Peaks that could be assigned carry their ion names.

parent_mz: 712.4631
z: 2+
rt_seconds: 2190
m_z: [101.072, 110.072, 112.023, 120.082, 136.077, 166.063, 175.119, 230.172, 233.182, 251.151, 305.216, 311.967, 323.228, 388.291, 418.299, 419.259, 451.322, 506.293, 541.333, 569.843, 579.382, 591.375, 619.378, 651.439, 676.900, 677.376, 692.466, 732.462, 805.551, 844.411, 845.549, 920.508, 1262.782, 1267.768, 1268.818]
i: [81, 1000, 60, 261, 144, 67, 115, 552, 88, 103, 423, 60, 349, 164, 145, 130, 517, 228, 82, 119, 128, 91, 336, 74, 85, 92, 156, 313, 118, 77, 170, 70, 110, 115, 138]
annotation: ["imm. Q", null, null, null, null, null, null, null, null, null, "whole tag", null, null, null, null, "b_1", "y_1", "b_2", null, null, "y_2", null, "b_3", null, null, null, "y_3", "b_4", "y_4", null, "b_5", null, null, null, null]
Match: (+304.21)-NSILLQK(+304.21)
Probability correct: 99%
Other contenders: none
Molecular formula: C52[13C]14H116N12[15N]4O17 | Precursor error: +4.3 ppm | Species: Mus musculus | Neutral mass: 1422.912 Da

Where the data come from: Origin (species): Mus musculus. Recorded for this sample: material: medial prefrontal cortex. Protein digestion was performed with trypsin. Note that the instrument was Orbitrap Fusion Lumos.